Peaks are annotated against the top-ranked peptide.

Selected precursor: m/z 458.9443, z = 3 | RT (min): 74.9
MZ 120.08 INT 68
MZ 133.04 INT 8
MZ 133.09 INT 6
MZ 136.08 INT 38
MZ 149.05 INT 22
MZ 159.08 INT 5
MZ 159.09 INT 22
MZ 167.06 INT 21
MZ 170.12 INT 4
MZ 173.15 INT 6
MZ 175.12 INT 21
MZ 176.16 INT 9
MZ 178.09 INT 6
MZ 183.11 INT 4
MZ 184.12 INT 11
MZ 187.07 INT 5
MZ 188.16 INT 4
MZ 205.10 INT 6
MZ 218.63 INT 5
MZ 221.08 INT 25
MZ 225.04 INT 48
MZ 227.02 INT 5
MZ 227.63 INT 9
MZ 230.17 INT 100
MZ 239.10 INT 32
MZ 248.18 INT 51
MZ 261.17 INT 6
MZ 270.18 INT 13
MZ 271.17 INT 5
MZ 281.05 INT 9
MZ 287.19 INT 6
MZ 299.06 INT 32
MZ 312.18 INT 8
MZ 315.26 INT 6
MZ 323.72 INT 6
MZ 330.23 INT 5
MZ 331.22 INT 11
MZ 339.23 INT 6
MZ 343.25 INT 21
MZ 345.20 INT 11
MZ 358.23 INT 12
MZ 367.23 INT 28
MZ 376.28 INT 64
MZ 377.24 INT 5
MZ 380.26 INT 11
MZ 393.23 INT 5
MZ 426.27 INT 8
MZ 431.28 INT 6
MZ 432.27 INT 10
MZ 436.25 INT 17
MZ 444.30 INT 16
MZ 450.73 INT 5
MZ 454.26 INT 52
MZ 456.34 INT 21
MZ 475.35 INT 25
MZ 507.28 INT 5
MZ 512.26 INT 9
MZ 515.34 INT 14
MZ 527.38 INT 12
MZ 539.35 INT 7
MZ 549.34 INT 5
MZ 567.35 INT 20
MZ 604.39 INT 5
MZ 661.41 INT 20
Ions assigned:
- 376.28: y(1)
- 475.35: y(2)
- 604.39: y(3)
- 661.41: y(4)
- 367.23: b(1)
- 184.12: b(1)^2
- 454.26: b(2)
- 227.63: b(2)^2
- 567.35: b(3)
- 436.25: b(2)-H2O
- 218.63: b(2)-H2O^2
- 549.34: b(3)-H2O
- 339.23: a(1)
- 426.27: a(2)
- 539.35: a(3)
- 120.08: immonium F
- 230.17: tag ion
Possible sequences:
1) (tmt)-HSLFGEVK(tmt), probability 99%
Chemical formula: C58[13C]8H105N13[15N]2O16
Calculated mass: 1373.8073 Da
Precursor mass error: +2.8 ppm
Explained intensity: 42%
Bond coverage: 7 of 7
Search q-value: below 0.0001
Organism: Mus musculus
Residues whose order the peaks leave open: none

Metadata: Species: Mus musculus. Conditions of this sample: material: spinal cord, Triton X-100 insoluble fraction; extract: 0.5% Triton X-100 insoluble fraction. Proteolysis: trypsin. Instrument of acquisition: Orbitrap Fusion Lumos.